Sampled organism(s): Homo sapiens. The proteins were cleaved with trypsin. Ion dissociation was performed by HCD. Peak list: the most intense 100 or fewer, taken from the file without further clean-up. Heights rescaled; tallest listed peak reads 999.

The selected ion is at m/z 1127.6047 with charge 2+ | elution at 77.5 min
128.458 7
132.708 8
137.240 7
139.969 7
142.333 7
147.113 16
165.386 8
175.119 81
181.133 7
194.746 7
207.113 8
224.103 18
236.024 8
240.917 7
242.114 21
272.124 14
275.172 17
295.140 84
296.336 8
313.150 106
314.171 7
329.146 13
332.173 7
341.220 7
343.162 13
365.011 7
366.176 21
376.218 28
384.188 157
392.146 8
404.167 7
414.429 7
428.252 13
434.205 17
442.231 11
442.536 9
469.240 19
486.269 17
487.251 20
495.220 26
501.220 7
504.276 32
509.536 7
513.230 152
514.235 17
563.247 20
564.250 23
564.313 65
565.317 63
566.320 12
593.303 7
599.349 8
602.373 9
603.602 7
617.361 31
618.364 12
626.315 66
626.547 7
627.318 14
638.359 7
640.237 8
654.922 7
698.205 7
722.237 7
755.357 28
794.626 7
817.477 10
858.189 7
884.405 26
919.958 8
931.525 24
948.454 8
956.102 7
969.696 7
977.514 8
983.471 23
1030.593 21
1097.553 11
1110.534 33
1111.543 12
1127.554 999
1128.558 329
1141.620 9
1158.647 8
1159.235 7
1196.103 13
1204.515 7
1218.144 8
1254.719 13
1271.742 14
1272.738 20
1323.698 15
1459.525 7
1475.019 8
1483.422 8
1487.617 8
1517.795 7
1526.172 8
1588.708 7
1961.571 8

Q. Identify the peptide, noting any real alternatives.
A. (+43.01)-PTAAELEEVLQVNSLIQTQK [0.99]

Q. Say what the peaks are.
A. y1 at 147.11, b2-18 at 224.10, b2 at 242.11, int(AAE) at 272.12, y2 at 275.17, b3-18 at 295.14, b3 at 313.15, int(AEL) at 314.17, int(VLQ) at 341.22, b4-18 at 366.18, y3 at 376.22, b4 at 384.19, int(NSLI) at 428.25, y4-18 at 486.27, y4-17 at 487.25, b5-18 at 495.22, int(ELEE) at 501.22, y4 at 504.28, b5 at 513.23, b5+i at 514.24, y5-18 at 599.35, y5 at 617.36, y5+i at 618.36, b6 at 626.32, b6+i at 627.32, b7 at 755.36, y7 at 817.48, b8 at 884.41, y8 at 931.53, b9 at 983.47, y9 at 1030.59, y10-17 at 1141.62, y10 at 1158.65, y11-17 at 1254.72, y11 at 1271.74, y11+i at 1272.74

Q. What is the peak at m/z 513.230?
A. That peak, m/z 513.230, is b5: the first 5 residues (PTAAE), charge 1+.

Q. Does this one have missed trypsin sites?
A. There are none.

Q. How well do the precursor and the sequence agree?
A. The theoretical m/z is 1127.5999, which gives an error of +4.3 ppm.